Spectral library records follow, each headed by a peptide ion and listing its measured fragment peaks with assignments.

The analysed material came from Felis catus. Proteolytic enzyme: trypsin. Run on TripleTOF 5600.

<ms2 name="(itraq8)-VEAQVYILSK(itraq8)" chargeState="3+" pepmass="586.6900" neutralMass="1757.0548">
<mz_values>129.10 136.08 139.09 141.09 143.10 145.11 147.11 149.12 200.10 201.18 203.18 205.19 219.19 221.19 223.20 249.16 305.21 376.28 404.28 434.25 451.32 505.33 533.32 538.35 604.36 604.36 621.37 621.39 651.43 704.43 721.40 732.42 733.45 764.52 803.48 831.49 994.52 994.55 994.57 1107.63</mz_values>
<intensity_values>0.05 0.48 0.04 0.04 0.08 0.09 0.04 0.03 0.05 0.22 0.09 0.09 0.16 0.07 0.06 0.08 0.12 0.04 0.35 0.03 0.29 0.05 0.44 0.42 0.28 0.05 0.04 0.09 0.22 0.10 0.03 1.00 0.04 0.09 0.05 0.61 0.07 0.15 0.08 0.03</intensity_values>
<ion>"" "Imm-Y" "" "" "" "" "" "" "internal AQ" "" "" "" "" "" "" "" "tag ion" "a1" "b1" "" "y1" "a2" "b2" "y2" "" "b3" "" "" "y3" "a4" "" "b4" "" "y4" "" "b5" "" "b6" "" "b7"</ion>
</ms2>
Confidence in the match: 0.99

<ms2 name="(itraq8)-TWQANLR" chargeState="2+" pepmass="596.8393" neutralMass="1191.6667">
<mz_values>136.08 147.11 158.09 160.09 162.10 163.10 163.11 175.12 201.18 205.19 212.11 219.20 326.19 343.21 362.24 376.25 388.25 558.31 580.34 580.36 592.34 601.34 734.41 787.41 787.43 791.43 844.44 888.43 888.46 888.48 888.52 974.46 1045.57 1046.55 1046.60 1050.54 1050.58 1174.67 1192.68 1738.81</mz_values>
<intensity_values>0.09 0.09 0.19 0.13 0.15 0.10 0.08 0.32 0.17 0.08 0.08 0.10 0.08 0.14 0.10 0.26 0.10 0.07 0.13 0.09 0.08 0.11 0.13 0.13 0.20 0.10 0.08 0.11 0.40 0.44 0.08 0.08 0.08 0.11 0.08 0.08 0.10 0.14 1.00 0.11</intensity_values>
<ion>"" "" "" "" "" "" "" "y1" "" "" "" "" "" "" "" "" "" "" "" "" "b2" "y5" "" "" "y6" "b4" "" "" "b5-NH3" "" "" "" "" "" "" "" "" "" "p" ""</ion>
</ms2>
Confidence in the match: 0.98